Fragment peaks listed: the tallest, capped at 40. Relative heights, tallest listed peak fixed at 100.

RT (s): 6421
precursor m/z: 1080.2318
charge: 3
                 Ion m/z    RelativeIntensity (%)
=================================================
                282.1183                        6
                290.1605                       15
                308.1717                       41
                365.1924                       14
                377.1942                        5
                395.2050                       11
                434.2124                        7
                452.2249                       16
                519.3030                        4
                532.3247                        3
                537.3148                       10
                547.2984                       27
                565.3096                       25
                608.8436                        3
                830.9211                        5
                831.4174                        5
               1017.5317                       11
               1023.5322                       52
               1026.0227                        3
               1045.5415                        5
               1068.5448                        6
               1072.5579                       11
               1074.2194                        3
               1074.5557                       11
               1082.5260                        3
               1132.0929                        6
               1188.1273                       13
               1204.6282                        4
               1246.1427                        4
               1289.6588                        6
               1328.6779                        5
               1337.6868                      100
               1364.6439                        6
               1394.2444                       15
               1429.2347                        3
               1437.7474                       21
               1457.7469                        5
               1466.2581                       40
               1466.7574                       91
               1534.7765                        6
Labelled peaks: y4 (532.32); y11^2+ (608.84); y15^2+ (830.92); y21^2+ (1188.13); y24^2+ +PSD (1337.69); y26^2+ +SL (1437.75); y27^2+ +G (1466.26); y28^2+ +H (1534.78); y28^3+ (1023.53); b3 +AVH (308.17); b4 +G (365.19); b5 +S (452.22); b6 +L (565.31); y13-NH3 (1457.75); y26-NH3^2+ (1429.23); b3-H2O (290.16); b5-H2O (434.21); b6-H2O (547.30); a6 (537.31); precursor-H2O^3+ (1074.22); precursor-NH3^3+ (1074.56); internal HGS (282.12); internal HGSL (395.21); y15^2+ 13C (831.42); y27^2+ 13C (1466.76)
What it could be: {"AVHGSLPSDLVLLFEGEEESGSPSLRPFLR": 0.90}
Formula: C145H228N38O46; Theoretical neutral mass: 3237.6670 Da; Matched intensity: 85%; Measured neutral mass: 3237.674 Da; Residues the ladder does not order: A1-V2, P7-D9, L10-E15, G16-E19, S20-R26, P27-R30

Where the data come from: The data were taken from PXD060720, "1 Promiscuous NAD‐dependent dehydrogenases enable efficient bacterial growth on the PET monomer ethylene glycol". The sample material stems from Paracoccus denitrificans SD1. Experimental condition: material: cells. The enzyme used for digestion was trypsin. The measurements used Orbitrap Exploris 480 as the mass spectrometer and HCD for fragmentation.